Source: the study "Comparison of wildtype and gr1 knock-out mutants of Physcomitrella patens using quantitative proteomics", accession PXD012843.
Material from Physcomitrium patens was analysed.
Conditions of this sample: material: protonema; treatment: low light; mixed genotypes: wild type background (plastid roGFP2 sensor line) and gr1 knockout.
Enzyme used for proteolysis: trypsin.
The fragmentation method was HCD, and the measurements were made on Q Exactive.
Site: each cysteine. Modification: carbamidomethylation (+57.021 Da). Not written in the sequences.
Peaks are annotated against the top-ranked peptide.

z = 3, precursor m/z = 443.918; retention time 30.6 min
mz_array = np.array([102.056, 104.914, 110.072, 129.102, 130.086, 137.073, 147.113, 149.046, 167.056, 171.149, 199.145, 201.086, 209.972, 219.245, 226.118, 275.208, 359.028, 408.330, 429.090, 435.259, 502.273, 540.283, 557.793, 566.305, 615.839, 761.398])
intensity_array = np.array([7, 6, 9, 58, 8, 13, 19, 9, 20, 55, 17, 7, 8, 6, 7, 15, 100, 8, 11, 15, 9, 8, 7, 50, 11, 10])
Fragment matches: 147.113 y1, 275.208 y2, 761.398 y6, 502.273 y8²⁺, 566.305 y10²⁺, 615.839 y11²⁺, 199.145 b2, 129.102 y1-H2O, 130.086 y1-NH3, 557.793 y10-NH3²⁺, 171.149 a2, 102.056 imm. E
Matches:
* VVGANKDELEKK, 99%
Formula: C57H100N16O20; Explained intensity: 54%; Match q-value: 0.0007; Source protein: Thioredoxin domain-containing protein (LOC112292720, A0A7I4D2L6); Residues: 132-143; Neutral mass: 1328.732 Da